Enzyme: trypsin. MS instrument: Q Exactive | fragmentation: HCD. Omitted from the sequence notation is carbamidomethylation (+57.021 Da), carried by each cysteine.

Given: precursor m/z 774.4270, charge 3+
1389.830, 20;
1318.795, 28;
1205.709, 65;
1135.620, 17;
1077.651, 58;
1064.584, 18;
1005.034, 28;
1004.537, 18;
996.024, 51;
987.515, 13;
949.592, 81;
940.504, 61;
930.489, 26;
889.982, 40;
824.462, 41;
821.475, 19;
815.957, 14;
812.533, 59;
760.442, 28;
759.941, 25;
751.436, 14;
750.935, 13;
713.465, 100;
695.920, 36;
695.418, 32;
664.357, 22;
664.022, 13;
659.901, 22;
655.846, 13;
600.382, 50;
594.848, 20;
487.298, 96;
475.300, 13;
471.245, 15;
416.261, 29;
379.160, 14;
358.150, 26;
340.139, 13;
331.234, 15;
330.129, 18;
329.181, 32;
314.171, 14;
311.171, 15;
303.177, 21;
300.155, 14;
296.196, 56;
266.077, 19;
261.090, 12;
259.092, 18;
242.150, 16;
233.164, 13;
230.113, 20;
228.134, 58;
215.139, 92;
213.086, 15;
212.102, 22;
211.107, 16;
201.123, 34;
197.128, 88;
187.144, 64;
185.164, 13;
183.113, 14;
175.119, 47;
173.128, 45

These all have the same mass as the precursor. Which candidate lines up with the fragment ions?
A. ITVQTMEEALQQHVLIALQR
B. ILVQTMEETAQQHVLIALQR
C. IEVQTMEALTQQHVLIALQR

Choice A, ITVQTMEEALQQHVLIALQR.

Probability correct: 0.99
Assignments:
ion	m/z
internal TV-CO	173.128
y1	175.119
internal TV-H2O	183.113
a2	187.144
b2-H2O	197.128
internal TV	201.123
internal QT-H2O	212.102
b2	215.139
internal VQ	228.134
internal QT	230.113
internal LQ	242.150
internal EE	259.092
internal ME	261.090
b3-H2O	296.196
y2	303.177
internal TVQ-H2O	311.171
internal EAL	314.171
internal TVQ	329.181
internal EEA	330.129
y3	416.261
y8 2+	475.300
y4	487.298
y10-NH3 2+	594.848
y5	600.382
y11 2+	659.901
y12 2+	695.418
y12 2+ iso1	695.920
y6	713.465
y13-H2O 2+	750.935
y13-H2O 2+ iso1	751.436
y13 2+	759.941
y13 2+ iso1	760.442
y7	812.533
y14 2+	824.462
y15 2+	889.982
y16 2+	940.504
y8	949.592
y17-NH3 2+	996.024
y17 2+	1004.537
y17 2+ iso1	1005.034
y9	1077.651
y10	1205.709
y11	1318.795
y12	1389.830